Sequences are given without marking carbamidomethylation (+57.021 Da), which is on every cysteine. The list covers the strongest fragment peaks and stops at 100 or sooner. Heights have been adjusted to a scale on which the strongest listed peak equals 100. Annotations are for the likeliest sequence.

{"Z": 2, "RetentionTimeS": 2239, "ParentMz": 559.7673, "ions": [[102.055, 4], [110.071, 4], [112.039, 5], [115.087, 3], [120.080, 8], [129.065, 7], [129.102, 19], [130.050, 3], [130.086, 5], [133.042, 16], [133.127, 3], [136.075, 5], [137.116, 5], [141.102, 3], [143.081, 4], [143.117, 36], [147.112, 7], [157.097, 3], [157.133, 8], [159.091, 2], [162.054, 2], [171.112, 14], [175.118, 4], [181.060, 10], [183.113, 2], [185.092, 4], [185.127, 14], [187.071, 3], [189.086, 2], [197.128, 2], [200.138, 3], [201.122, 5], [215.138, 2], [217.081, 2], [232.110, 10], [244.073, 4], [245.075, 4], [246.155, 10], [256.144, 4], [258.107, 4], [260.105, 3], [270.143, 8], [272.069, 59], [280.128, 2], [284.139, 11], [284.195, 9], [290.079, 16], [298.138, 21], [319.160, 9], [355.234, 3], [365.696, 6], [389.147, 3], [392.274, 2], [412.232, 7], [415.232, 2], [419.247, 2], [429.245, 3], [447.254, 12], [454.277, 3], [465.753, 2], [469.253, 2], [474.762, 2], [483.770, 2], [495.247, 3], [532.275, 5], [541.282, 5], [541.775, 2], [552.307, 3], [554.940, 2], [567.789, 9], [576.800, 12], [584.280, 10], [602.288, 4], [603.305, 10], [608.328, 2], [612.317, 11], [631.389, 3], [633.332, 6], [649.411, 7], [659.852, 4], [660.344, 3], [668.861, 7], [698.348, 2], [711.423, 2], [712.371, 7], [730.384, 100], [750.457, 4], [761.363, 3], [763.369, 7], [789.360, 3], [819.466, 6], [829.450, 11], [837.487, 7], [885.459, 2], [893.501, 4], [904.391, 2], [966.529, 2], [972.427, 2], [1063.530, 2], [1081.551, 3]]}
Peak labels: 147.112: y1; 319.160: y3; 447.254: y4; 633.332: y5; 730.384: y6; 365.696: y6²⁺; 829.450: y7; 415.232: y7²⁺; 495.247: y8²⁺; 130.050: b1; 290.079: b2; 389.147: b3; 972.427: b8; 129.102: y1-H2O; 130.086: y1-NH3; 429.245: y4-H2O; 712.371: y6-H2O; 272.069: b2-H2O; 102.055: a1; 412.232: PWK internal; 469.253: PWKG internal; 584.280: PWKGD internal; 133.042: C(cam) immonium; 159.091: W immonium
Top hit: [Acetyl]-SCVPWKGDK (confidence 0.99)
Molecular formula: C49H75N13O15S | Calculated mass: 1117.5226 Da | Precursor mass error: -2.3 ppm | Backbone bonds with an ion: 7 of 8 | Source protein: Josephin-1 (JOSD1, Q15040) | Residues: 2-10 | Observed mass: 1117.520 Da | Order taken from the database: G7-D8

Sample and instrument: The biological source of the sample is Homo sapiens. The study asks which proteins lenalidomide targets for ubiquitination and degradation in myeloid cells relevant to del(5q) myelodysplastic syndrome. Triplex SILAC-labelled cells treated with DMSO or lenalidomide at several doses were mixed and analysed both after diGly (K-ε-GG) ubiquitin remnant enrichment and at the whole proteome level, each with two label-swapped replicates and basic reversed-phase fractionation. Sample details: extract: whole proteome; method: triplex SILAC (light/medium/heavy), basic reversed-phase fractionation, Q Exactive; silac mix: light lenalidomide 1 uM, medium lenalidomide 10 uM, heavy DMSO; fraction: 20. The digest was prepared with trypsin. Fragment ions were generated by HCD.